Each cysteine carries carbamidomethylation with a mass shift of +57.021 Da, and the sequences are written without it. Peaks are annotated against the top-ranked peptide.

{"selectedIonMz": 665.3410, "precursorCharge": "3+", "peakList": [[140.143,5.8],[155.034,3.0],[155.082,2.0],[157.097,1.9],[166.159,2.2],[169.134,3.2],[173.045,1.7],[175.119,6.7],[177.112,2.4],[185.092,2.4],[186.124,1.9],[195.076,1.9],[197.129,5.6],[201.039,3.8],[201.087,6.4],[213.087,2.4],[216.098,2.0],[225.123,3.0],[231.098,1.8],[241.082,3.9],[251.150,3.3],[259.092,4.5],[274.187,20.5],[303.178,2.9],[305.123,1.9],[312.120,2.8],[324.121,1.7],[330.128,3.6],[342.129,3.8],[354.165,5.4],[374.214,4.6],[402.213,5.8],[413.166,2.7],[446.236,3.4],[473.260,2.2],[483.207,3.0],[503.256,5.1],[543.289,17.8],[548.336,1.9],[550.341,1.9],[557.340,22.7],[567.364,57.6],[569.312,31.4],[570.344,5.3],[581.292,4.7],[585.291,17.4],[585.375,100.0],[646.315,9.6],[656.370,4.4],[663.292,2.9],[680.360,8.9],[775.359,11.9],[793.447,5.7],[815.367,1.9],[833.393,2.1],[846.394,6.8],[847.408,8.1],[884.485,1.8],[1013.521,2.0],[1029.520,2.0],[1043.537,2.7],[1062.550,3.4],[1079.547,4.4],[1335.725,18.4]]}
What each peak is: 175.119 [y(1) +R] | 274.187 [y(2) +V] | 446.236 [y(4) +GD] | 543.289 [y(5) +P] | 656.370 [y(6) +I] | 884.485 [y(8) +EV] | 1013.521 [y(9) +E] | 1335.725 [y(12) +PPK] | 231.098 [b(2) +ET] | 213.087 [b(2)-H2O] | 342.129 [b(3)-H2O] | 413.166 [b(4)-H2O]
Candidate sequences:
1) ETEAEVPPKEEVIPGDVR (0.99)
Chemical formula: C86H140N22O32
Theoretical neutral mass: 1993.0004 Da
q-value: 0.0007
Species: Mus musculus
Precursor neutral mass: 1993.001 Da

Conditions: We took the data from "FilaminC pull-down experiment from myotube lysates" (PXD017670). Organisms in this study: Homo sapiens and Mus musculus. C2 myotube lysate incubated with Ni-NTA beads carrying His-tagged FLNc d1-3 or d18-21; elution in Laemmli buffer, SDS-PAGE, one band per lane, in-gel tryptic digest; nano-LC (µPAC C18, 1 h gradient) on Q Exactive Plus, HCD. Sample conditions: strain: C2 myotubes; material: myotube lysate pull-down eluate (gel band). The sample was digested using trypsin. Fragment peaks have been charge-reduced to 1+ wherever their charge could be determined.